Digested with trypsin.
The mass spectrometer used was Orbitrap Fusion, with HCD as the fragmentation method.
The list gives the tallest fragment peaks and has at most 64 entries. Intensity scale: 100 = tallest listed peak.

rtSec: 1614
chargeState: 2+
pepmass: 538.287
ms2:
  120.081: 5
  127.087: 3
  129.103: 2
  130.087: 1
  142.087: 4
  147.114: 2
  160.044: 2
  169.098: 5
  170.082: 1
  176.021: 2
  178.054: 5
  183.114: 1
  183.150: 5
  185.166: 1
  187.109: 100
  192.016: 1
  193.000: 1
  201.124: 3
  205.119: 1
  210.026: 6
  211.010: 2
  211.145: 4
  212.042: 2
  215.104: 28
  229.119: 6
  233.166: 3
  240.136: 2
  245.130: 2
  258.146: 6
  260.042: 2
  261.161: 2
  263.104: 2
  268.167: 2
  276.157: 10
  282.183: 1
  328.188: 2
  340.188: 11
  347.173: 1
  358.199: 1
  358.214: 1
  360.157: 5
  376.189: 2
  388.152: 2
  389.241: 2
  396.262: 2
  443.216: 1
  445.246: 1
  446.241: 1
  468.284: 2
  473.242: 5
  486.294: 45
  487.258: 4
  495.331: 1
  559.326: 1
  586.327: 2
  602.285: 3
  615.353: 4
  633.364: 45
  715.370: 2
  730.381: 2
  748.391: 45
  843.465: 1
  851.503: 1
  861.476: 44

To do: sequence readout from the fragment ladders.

The neutral mass of the precursor (m/z 538.287, 2+) is 1074.559 Da.

y ions in order from the C-terminus, measured from water plus a proton (19.018):
y1 147.114: +128.096 = K
y2 276.157: +129.043 = E
y3 389.241: +113.084 = L/I
y4 486.294: +97.053 = P
y5 633.364: +147.070 = F
y6 748.391: +115.027 = D
y7 861.476: +113.085 = L/I
Final y -> MH+: 214.09 = a gap that could be D + V

With a proton (1.007) as the starting point, the b ladder from the N-terminus reads:
b2 215.104: +214.097 = a gap that could be D + V
b3 328.188: +113.084 = L/I
b4 443.216: +115.028 = D

That gives (214.097 Da)LDFPLEK; these steps do not settle the rest. L = Leu or Ile.

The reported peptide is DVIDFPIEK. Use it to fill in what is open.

DV accounts for the 214.097 gap (calc. 214.095).
The peptide's calculated mass is 1074.560 Da.

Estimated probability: 0.99
Fragment assignments: 147.114 y(1) | 276.157 y(2) | 389.241 y(3) | 486.294 y(4) | 633.364 y(5) | 748.391 y(6) | 861.476 y(7) | 215.104 b(2) | 328.188 b(3) | 443.216 b(4) | 129.103 y(1)-H2O | 130.087 y(1)-NH3 | 258.146 y(2)-H2O | 468.284 y(4)-H2O | 615.353 y(5)-H2O | 730.381 y(6)-H2O | 843.465 y(7)-H2O | 187.109 a(2) | 183.150 int PI-CO | 201.124 int ID-CO | 211.145 int PI | 229.119 int ID | 245.130 int FP | 263.104 int DF | 340.188 int PIE | 358.214 int FPI | 360.157 int DFP | 376.189 int IDF | 473.242 int IDFP | 487.258 int FPIE | 120.081 Imm-F